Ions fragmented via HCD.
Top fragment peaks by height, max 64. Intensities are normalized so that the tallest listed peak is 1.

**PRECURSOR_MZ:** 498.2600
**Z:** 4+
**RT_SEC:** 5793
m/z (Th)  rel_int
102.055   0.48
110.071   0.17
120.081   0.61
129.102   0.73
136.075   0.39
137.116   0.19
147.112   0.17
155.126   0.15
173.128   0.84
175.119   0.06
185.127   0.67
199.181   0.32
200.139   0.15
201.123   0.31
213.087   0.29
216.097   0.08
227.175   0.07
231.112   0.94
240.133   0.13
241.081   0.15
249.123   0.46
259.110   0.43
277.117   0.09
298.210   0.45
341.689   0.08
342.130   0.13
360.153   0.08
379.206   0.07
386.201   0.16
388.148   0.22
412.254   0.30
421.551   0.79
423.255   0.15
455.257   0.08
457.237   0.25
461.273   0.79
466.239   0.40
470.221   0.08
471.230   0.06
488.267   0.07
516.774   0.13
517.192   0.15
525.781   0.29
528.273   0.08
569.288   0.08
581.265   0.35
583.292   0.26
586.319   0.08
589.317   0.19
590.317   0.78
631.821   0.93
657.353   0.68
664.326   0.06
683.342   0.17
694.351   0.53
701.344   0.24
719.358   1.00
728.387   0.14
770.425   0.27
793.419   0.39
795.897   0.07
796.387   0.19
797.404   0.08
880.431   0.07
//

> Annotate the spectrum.
175.119 [y1 +R], 379.206 [y3 +GF], 466.239 [y4 +S], 581.265 [y5 +D], 694.351 [y6 +L], 793.419 [y7 +V], 525.781 [y9^2+ +EK], 583.292 [y10^2+ +D], 631.821 [y11^2+ +P], 421.551 [y11^3+], 795.897 [y15^2+], 201.123 [b2 +SL], 586.319 [b6], 657.353 [b7 +A], 728.387 [b8 +A], 516.774 [y9-H2O^2+], 569.288 [b6-NH3], 797.404 [b16-H2O^2+], 173.128 [a2], 240.133 [int. AAP], 342.130 [int. PDE], 386.201 [int. AKAD], 470.221 [int. PDEK], 102.055 [immonium E], 120.081 [immonium F]

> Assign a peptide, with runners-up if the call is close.
SLAKADAAPDEKVLDSGFR, 0.99